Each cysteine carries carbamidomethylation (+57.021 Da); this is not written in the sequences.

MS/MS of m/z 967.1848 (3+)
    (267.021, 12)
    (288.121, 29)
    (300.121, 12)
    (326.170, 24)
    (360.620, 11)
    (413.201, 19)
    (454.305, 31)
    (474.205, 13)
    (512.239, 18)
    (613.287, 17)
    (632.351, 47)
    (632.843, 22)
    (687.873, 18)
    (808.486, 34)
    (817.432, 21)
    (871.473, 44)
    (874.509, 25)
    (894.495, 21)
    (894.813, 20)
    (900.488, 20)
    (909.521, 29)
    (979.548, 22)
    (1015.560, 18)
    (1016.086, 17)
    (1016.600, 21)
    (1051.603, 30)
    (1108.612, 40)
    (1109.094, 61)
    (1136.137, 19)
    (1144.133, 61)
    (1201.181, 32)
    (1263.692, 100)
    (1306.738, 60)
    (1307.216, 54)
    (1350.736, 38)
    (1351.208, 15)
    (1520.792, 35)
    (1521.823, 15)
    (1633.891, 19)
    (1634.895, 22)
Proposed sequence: AESPDLADAVLALLEQPEQTPEKPLPK
Confidence in the match: high, 90%
Modifications: none | Chemical formula: C129H211N31O44 | Theoretical neutral mass: 2898.5226 Da | Order taken from the database: A1-S3, P4-L6, D8-L11, A12-L13, E15-Q16, P17-T20, P21-K23, P24-K27
Marked peaks:
- 454.31: y4
- 808.49: y7
- 1263.69: y11
- 632.35: y11++
- 1520.79: y13
- 1633.89: y14
- 817.43: y14++
- 909.52: y16++
- 1108.61: y20++
- 1144.13: y21++
- 1306.74: y24++
- 871.47: y24+++
- 288.12: b3
- 613.29: b6
- 687.87: y12-NH3++
- 900.49: y16-H2O++
- 300.12: SPD internal
- 326.17: PDL internal
- 413.20: SPDL internal
- 512.24: PDLAD internal
- 1634.90: y14 isotope

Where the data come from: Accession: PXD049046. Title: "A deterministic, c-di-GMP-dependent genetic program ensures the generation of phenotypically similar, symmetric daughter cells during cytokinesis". The sample originates from Myxococcus xanthus. Sample details: material: cells; treatment: biotin 100 µM and cephalexin 35 µg/ml; time: 4 h; medium: 1% CTT liquid medium; extract: streptavidin enrichment of biotinylated proteins, on-bead tryptic digest. Proteins were cut into peptides with trypsin. Setup: Orbitrap Exploris 480, HCD.